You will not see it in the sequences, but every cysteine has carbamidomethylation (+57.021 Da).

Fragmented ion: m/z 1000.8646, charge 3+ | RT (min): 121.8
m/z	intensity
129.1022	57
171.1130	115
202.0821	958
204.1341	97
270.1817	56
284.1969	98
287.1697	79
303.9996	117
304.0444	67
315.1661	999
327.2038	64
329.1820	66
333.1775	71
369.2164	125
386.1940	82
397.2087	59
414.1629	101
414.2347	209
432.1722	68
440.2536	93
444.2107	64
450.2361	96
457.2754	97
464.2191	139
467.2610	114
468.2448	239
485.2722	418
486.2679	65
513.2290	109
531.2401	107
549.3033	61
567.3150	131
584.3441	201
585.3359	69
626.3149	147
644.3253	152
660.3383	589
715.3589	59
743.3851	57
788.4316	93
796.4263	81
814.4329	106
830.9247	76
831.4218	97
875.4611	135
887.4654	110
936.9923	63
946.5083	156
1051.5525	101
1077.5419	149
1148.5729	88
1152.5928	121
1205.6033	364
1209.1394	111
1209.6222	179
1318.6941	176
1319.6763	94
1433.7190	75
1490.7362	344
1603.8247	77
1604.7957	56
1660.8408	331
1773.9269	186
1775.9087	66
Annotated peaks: 129.10 (y1-18), 171.11 (internal VA), 202.08 (b2), 204.13 (y2), 270.18 (internal VAV), 284.20 (internal LVA), 287.17 (a3), 315.17 (b3), 327.20 (internal NLV), 329.18 (internal GTAV), 333.18 (y3), 397.21 (b4-17), 414.23 (b4), 457.28 (a5), 464.22 (y4), 467.26 (b5-18), 468.24 (b5-17), 485.27 (b5), 567.32 (b6-17), 584.34 (b6), 660.34 (y6), 788.43 (y7), 830.92 (y17^2), 831.42 (y17^2 isotope), 875.46 (y8), 887.47 (y18^2), 936.99 (y19^2), 946.51 (y9), 1051.55 (y22^2), 1077.54 (y10), 1148.57 (y11), 1152.59 (y24^2), 1205.60 (y12), 1318.69 (y13), 1433.72 (y14), 1490.74 (y15), 1603.82 (y16), 1660.84 (y17), 1773.93 (y18)
Candidates:
#1 SNLVAVISN[Deamidated]GTAVLGLGDIGAMASKPVMEGK, 95%
Calculated monoisotopic mass: 2999.5671 Da
Error: +1.6 ppm
Backbone bonds with an ion: 24 of 30
Observed mass: 2999.572 Da
Order not shown by the fragments: S1-N2, S8-N9, G10-A12, P26-V27, G30-K31

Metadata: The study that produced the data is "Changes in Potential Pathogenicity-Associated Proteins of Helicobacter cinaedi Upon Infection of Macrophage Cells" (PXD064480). The sample material stems from Helicobacter cinaedi CCUG 18818 = ATCC BAA-847. Experimental condition: strain: ATCC BAA-847. Proteolysis was carried out with trypsin. Recorded on Q Exactive HF.